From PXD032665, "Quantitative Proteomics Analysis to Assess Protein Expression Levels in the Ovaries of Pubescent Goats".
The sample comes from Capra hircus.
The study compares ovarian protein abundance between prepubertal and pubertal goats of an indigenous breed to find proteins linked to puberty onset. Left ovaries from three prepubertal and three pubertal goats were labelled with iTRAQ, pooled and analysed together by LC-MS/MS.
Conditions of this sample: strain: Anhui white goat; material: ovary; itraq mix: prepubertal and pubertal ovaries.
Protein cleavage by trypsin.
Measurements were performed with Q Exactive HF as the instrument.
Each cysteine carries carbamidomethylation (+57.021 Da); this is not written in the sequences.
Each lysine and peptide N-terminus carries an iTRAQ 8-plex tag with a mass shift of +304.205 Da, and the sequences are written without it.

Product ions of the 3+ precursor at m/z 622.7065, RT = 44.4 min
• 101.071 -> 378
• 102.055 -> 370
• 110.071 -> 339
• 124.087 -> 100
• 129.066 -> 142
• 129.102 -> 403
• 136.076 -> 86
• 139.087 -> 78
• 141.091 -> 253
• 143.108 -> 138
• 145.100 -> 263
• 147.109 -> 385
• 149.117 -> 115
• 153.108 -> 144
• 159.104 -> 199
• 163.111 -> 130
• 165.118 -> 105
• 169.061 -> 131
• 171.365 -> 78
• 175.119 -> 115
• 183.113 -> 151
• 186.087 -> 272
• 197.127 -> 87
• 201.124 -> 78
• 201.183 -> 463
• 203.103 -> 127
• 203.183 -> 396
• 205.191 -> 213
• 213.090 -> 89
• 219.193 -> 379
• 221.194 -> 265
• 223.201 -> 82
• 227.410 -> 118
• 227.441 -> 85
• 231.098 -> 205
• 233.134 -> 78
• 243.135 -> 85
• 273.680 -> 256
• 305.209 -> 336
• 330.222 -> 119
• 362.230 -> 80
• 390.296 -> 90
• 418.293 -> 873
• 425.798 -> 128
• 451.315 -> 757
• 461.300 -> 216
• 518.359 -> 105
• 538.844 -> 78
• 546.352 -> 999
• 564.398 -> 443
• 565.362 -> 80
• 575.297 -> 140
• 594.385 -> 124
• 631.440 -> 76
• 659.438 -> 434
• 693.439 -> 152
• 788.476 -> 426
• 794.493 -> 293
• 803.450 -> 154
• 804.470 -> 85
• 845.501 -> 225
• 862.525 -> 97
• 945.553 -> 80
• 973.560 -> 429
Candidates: {"LQLEGQVTELK": "99%"}
PTMs: only the fixed ones | Share of listed intensity explained: 44% | Cleavages seen: 10 of 10 | Protein: Calcium-binding and coiled-coil domain-containing protein 1 (CALCOCO1, A0A452EX36) | Protein positions: 168-178
Fragment annotation: 101.071 Q immonium, 102.055 E immonium, 305.209 cleaved tag, 390.296 a1, 418.293 b1, 451.315 y1, 518.359 a2, 546.352 b2, 564.398 y2, 631.440 a3, 659.438 b3, 693.439 y3, 788.476 b4, 794.493 y4, 845.501 b5, 973.560 b6